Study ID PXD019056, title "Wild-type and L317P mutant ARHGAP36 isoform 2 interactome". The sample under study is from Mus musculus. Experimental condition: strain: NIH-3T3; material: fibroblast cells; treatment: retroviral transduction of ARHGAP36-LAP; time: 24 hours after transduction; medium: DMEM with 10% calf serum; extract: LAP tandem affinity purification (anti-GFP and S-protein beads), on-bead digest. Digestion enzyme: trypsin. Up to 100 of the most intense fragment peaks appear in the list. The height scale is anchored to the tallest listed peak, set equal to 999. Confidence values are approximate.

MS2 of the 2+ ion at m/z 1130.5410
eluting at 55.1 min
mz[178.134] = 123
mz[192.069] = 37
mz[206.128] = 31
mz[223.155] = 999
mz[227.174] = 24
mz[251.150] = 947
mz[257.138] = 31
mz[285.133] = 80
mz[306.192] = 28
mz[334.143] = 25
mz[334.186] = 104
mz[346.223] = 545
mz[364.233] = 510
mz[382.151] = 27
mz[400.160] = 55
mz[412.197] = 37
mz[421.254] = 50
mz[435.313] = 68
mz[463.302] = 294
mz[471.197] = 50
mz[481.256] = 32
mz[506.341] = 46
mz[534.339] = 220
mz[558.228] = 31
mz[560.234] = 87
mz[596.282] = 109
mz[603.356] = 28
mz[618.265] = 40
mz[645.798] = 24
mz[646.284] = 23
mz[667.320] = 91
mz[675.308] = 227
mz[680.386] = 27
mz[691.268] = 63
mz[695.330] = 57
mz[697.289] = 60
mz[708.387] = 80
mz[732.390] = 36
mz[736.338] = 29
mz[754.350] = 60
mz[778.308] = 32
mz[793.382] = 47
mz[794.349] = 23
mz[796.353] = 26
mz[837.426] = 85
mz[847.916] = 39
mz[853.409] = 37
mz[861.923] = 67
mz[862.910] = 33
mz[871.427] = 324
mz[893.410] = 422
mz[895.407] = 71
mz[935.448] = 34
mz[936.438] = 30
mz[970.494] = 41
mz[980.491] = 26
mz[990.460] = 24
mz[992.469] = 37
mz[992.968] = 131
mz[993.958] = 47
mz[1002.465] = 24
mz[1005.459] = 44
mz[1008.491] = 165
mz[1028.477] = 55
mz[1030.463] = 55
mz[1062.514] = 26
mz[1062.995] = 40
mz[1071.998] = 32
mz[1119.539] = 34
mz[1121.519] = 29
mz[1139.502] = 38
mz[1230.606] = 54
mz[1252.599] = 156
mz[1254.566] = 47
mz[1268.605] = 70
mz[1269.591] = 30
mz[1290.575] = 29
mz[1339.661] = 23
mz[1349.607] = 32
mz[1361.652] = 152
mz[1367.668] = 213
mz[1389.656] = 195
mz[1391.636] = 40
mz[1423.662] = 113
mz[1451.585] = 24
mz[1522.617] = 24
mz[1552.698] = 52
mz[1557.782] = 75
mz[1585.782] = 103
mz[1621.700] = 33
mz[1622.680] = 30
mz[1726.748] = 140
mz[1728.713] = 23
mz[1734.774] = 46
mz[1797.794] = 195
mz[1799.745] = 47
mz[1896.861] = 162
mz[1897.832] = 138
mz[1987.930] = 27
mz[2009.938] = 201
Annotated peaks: none
Candidate: none found